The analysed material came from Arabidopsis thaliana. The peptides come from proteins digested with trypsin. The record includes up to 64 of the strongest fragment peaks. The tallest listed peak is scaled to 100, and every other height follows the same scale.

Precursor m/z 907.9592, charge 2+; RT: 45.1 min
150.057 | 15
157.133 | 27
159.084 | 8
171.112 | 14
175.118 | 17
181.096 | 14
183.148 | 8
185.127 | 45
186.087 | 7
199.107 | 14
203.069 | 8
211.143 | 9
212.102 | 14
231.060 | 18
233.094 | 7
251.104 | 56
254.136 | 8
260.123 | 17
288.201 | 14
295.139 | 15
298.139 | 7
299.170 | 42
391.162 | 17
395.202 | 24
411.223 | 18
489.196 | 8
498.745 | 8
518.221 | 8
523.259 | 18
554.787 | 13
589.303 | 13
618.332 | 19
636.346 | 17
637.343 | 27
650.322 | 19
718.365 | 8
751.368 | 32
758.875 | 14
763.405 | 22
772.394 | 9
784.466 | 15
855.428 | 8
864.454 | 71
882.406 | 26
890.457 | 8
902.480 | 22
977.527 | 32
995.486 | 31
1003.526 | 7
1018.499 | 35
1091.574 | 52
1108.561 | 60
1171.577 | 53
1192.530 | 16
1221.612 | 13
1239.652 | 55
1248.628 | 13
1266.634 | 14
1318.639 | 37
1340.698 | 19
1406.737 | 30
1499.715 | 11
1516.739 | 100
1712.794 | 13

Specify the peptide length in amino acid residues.
Residue count: 17.

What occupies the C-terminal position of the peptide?
M, that is, methionine.

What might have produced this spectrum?
* LANPTFGDLNHLISATM (prob. 99%)

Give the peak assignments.
1516.739 = y_14+ | 251.104 = y_2+ | 1171.577 = y_11+ | 185.127 = b_2+ | 299.170 = b_3+ | 1318.639 = y_12+ | 1406.737 = b_13+ | 157.133 = a_2+ | 391.162 = y_4-H2O+ | 260.123 = internal SAT | 150.057 = y_1+ | 758.875 = y_14++ | 1499.715 = y_14-NH3+ | 772.394 = y_7+ | 518.221 = internal PTFGD | 233.094 = y_2-H2O+

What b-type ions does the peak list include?
b2, b3 and b13.